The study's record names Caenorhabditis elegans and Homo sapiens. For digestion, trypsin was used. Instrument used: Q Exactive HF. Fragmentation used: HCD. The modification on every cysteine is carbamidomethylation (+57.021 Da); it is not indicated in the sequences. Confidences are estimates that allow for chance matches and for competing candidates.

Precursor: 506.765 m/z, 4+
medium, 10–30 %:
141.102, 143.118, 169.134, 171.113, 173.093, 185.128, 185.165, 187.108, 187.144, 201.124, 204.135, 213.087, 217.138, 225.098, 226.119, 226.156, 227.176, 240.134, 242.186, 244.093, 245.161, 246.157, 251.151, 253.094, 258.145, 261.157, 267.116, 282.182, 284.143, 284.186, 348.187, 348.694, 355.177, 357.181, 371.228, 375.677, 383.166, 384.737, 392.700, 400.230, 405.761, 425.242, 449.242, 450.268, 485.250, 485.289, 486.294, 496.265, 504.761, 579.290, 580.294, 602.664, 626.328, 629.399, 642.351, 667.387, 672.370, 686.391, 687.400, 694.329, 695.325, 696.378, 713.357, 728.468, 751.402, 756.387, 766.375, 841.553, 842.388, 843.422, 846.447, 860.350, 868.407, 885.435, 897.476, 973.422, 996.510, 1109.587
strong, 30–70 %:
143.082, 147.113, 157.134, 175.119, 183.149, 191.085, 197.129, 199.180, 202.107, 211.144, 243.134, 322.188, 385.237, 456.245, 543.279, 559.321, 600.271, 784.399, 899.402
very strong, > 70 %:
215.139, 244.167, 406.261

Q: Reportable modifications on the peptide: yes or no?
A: No, none to report.

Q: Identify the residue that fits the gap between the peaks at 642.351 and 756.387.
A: Taking the difference yields 114.036, in agreement with asparagine (N), residue mass 114.043.

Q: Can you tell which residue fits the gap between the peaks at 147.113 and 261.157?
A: The step is 114.044; asparagine (N) has residue mass 114.043 and matches it.

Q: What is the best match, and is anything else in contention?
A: KLEGDVNELEIALDHSNK
Reliability: near certain, 99%

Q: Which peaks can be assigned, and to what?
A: 543.279 -> b5 | 784.399 -> y7 | 147.113 -> y1 | 600.271 -> y5 | 392.700 -> y7²⁺ | 642.351 -> b6 | 713.357 -> y6 | 504.761 -> y9-H2O²⁺ | 357.181 -> y6²⁺ | 485.250 -> y4 | 449.242 -> y8²⁺ | 348.187 -> y3 | 897.476 -> y8 | 261.157 -> y2 | 371.228 -> b3 | 756.387 -> b7 | 868.407 -> b8-NH3 | 885.435 -> b8 | 766.375 -> y7-H2O | 242.186 -> b2

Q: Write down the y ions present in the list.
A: y1, y2, y3, y4, y5, y6, y7 and y8.

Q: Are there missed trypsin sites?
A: 1, namely after K1.